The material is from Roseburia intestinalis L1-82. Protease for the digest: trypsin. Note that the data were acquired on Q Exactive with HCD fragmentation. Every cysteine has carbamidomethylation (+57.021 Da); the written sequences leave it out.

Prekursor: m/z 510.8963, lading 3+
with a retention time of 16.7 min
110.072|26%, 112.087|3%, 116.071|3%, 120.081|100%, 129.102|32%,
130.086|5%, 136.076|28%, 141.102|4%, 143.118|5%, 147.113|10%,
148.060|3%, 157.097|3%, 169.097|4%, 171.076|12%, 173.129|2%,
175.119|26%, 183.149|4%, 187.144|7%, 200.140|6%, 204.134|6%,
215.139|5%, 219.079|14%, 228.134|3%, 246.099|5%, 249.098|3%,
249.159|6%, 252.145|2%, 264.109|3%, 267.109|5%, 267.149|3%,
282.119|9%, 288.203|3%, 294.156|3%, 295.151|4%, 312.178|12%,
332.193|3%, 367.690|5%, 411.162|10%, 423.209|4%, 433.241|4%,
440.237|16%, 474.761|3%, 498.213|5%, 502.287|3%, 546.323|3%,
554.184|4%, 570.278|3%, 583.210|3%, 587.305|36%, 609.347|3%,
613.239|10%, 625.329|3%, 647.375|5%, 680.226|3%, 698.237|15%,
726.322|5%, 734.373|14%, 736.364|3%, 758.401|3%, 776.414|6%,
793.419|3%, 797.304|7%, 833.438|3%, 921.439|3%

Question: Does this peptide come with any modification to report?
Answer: Yes (deamidation on N5).

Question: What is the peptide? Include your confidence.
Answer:
1) GSHEN[Deamidated]GDVFFQHR - 95%

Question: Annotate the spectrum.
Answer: y1 +R = 175.119; y2 +H = 312.178; y3 +Q = 440.237; y4 +F = 587.305; y4++ = 294.156; y5 +F = 734.373; y5++ = 367.690; y6 +V = 833.438; b3 +GSH = 282.119; b4 +E = 411.162; b6 +N[Deamidated]G = 583.210; b7 +D = 698.237; b8 +V = 797.304; y2-NH3 = 295.151; y3-NH3 = 423.209; y4-NH3 = 570.278; b3-H2O = 264.109; b7-H2O = 680.226; HE-H2O internal = 249.098; HE internal = 267.109; immonium H = 110.072; immonium R-NH3 = 112.087; immonium F = 120.081

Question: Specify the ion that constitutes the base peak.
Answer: Peak at m/z 120.081, assigned immonium F: the immonium ion of phenylalanine.